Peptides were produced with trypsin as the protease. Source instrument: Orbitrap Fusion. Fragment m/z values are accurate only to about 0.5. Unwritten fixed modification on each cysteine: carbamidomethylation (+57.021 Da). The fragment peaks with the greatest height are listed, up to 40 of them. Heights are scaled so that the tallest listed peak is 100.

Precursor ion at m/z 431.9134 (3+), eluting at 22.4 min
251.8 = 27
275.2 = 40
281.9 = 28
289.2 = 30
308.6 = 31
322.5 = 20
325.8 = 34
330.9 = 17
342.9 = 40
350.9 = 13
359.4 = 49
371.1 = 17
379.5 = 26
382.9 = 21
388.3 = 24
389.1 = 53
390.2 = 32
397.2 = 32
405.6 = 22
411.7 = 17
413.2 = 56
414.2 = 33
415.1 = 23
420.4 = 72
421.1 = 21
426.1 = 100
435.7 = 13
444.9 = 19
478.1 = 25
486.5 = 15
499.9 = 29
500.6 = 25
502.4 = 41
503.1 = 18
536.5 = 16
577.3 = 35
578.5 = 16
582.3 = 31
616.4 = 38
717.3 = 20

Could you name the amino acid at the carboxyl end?
Lysine (K)

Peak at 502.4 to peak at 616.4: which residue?
Here the gap is 114.0, a match for asparagine (N) with its residue mass of 114.0.

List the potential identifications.
1. LNHLVTNIQNK: 99%

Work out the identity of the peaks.
426.1: precursor-H2O+++, 389.1: y3, 359.4: y6++, 502.4: y4, 616.4: y5, 577.3: b5, 397.2: b7++, 308.6: y5++, 289.2: b5++, 251.8: y4++, 478.1: b4, 717.3: y6, 371.1: y3-H2O, 330.9: b6-H2O++, 578.5: b5 isotope

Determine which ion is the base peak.
That's precursor-H2O+++ at m/z 426.1, in other words the whole peptide after loss of water.